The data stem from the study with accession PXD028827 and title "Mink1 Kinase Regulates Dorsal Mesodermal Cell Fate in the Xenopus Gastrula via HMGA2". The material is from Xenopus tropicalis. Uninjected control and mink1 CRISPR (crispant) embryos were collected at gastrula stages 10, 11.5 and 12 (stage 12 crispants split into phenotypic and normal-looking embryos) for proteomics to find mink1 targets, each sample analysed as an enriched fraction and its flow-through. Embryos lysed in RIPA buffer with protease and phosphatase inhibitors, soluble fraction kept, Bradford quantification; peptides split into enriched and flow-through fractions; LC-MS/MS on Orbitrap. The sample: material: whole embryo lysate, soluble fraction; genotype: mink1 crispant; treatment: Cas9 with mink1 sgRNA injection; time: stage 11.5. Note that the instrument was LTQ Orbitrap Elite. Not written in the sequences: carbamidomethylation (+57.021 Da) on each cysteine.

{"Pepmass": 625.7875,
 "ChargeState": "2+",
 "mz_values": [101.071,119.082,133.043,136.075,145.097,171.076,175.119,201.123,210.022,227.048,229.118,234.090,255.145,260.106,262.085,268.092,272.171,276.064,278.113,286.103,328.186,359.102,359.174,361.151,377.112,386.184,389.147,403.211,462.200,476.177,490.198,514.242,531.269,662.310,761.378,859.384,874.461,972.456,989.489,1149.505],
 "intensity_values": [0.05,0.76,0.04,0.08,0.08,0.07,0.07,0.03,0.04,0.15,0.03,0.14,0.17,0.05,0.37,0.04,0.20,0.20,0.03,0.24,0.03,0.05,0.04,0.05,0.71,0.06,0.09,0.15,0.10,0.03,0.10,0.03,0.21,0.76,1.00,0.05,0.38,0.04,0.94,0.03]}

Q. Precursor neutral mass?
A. Evaluating 2 × (m/z − 1.00728) gives 1249.560 Da.

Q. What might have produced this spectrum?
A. TCDIVMQMPR
Est. probability: 99%
Not ruled out: nothing close

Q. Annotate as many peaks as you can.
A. 175.119 is y1 +R; 272.171 is y2 +P; 403.211 is y3 +M; 531.269 is y4 +Q; 662.310 is y5 +M; 761.378 is y6 +V; 874.461 is y7 +I; 989.489 is y8 +D; 262.085 is b2 +TC; 377.112 is b3 +D; 490.198 is b4 +I; 255.145 is y2-NH3; 386.184 is y3-NH3; 514.242 is y4-NH3; 972.456 is y8-NH3; 359.102 is b3-H2O; 234.090 is a2; 462.200 is a4; 201.123 is int DI-CO; 229.118 is int DI; 260.106 is int MQ; 276.064 is int CD; 328.186 is int DIV; 359.174 is int VMQ; 389.147 is int CDI; 101.071 is imm. Q; 133.043 is imm. C(cam)

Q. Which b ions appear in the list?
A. b2, b3 and b4.

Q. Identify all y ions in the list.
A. y1, y2, y3, y4, y5, y6, y7 and y8.

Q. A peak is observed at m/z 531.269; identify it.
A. What appears at m/z 531.269 is y4, namely the last 4 residues (QMPR), charge 1+.

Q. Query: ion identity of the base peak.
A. The peak at m/z 761.378 is the ion y6, which here means the last 6 residues (VMQMPR), charge 1+.